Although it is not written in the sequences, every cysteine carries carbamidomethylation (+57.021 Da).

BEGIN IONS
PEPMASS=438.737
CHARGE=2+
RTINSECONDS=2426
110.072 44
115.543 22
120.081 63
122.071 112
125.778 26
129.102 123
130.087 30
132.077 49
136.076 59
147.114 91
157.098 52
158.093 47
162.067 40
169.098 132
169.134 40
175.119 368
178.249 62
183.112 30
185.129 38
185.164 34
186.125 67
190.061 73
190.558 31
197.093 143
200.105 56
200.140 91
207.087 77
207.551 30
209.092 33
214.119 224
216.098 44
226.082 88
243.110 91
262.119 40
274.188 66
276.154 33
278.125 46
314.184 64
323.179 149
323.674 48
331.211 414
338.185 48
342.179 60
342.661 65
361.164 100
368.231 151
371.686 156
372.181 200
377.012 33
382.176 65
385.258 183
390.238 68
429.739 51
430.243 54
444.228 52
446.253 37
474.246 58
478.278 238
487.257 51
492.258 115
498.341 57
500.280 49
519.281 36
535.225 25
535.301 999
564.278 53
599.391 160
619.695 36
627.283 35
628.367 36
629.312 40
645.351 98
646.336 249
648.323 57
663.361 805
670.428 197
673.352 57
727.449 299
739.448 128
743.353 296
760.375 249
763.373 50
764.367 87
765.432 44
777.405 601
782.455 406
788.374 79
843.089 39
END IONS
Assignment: VNQGFGVR
How sure: firm, 99%
Chemical formula: C38H61N13O11; Calculated mass: 875.4613 Da; Share of listed intensity explained: 50%; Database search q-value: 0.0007; Order taken from the database: none
Assignments: 120.081 immonium F; 129.102 internal GV-CO; 157.098 internal GV; 158.093 y1-NH3; 175.119 y1; 186.125 a2; 197.093 b2-NH3; 214.119 b2; 243.110 internal NQ; 262.119 internal GFG; 274.188 y2; 314.184 a3; 323.674 y6-NH3++; 331.211 y3; 342.179 b3; 382.176 b4-NH3; 429.739 p-H2O++; 430.243 p-H2O++ iso1; 478.278 y4; 535.301 y5; 646.336 y6-NH3; 663.361 y6; 760.375 y7-NH3; 777.405 y7

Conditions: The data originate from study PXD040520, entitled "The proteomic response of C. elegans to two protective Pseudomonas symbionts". The sample was sourced from Caenorhabditis elegans. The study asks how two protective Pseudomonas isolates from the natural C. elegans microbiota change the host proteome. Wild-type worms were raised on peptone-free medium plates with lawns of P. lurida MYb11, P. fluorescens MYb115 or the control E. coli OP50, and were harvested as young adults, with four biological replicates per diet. Sample details: material: whole body; genotype: wild type; treatment: Escherichia coli OP50 (control); time: 12 h post L4 (young adult); medium: peptone-free medium plates. Proteolysis was carried out with trypsin. How were the spectra acquired? On Orbitrap Fusion Lumos, using HCD.